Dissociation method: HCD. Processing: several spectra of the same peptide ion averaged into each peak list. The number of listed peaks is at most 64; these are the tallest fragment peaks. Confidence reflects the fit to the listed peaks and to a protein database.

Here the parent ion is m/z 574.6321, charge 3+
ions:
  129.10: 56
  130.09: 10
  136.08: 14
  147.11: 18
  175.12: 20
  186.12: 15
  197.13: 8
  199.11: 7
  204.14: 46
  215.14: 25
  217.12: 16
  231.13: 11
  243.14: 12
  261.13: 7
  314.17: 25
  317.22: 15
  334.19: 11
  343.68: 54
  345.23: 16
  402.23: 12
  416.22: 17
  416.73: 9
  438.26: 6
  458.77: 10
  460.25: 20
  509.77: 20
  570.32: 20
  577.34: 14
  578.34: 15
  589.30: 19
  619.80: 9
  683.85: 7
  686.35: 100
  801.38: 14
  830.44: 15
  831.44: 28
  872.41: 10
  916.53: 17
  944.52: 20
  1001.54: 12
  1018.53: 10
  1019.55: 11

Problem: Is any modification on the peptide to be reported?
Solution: No reportable modification.

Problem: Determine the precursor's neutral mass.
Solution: It is 1720.874 Da, since (m/z − 1.00728) × 3 gives that value.

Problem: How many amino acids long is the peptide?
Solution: The peptide is 16 residues long.

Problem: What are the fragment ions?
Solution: 175.12 -> y1 +R, 345.23 -> y3 +AV, 460.25 -> y4 +D, 589.30 -> y5 +E, 686.35 -> y6 +P, 343.68 -> y6++, 801.38 -> y7 +D, 872.41 -> y8 +A, 619.80 -> y12++, 683.85 -> y13++ +K, 243.14 -> b2 +EL, 1018.53 -> b10-H2O, 509.77 -> b10-H2O++, 215.14 -> a2

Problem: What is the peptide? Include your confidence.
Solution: ELIKHGTAADPEDAVR
Confidence: 99%

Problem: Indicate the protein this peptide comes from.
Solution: Periplasmic beta-glucosidase (bglX, P33363), residues 293 to 308.

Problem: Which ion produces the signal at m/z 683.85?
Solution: The peak at m/z 683.85 is the ion y13++, which here means the last 13 residues (KHGTAADPEDAVR), charge 2+.